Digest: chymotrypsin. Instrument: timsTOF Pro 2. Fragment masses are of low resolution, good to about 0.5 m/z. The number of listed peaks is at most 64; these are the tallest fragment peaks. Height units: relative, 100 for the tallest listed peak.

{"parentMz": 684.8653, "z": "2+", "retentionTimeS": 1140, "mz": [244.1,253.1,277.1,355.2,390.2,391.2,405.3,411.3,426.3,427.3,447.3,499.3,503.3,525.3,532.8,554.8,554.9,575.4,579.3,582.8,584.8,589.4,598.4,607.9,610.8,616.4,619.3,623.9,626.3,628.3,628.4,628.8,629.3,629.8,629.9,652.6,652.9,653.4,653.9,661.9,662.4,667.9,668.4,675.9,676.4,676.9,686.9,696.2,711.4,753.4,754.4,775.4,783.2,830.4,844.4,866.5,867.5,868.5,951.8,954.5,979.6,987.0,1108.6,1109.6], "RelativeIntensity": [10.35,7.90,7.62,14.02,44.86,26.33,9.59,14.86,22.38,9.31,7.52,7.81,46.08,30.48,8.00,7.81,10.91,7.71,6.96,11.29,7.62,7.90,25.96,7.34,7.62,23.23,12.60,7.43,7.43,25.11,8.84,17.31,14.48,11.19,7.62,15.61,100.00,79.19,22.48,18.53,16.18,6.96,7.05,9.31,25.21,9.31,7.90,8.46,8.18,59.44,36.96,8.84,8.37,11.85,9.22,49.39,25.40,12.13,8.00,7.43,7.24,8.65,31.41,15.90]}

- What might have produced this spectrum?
  IM[+15.9949]ELINNVAKAH
Confidence: very high, 99%

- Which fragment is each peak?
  {"y7": 753.4, "y8": 866.5, "b4": 503.3, "b3": 390.2, "y7 13C": 754.4, "y10": 1108.6, "y5": 525.3, "b5-18": 598.4, "y8 13C": 867.5, "y11^2": 628.3, "b5": 616.4, "y4": 426.3, "y10 13C": 1109.6, "y3": 355.2, "y10^2": 554.9, "precursor-18^2": 675.9, "b7": 844.4, "y9": 979.6}

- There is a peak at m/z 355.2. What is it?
  The signal at m/z 355.2 corresponds to y3, namely the last 3 residues (KAH), charge 1+.

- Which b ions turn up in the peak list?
  b3, b4, b5 and b7.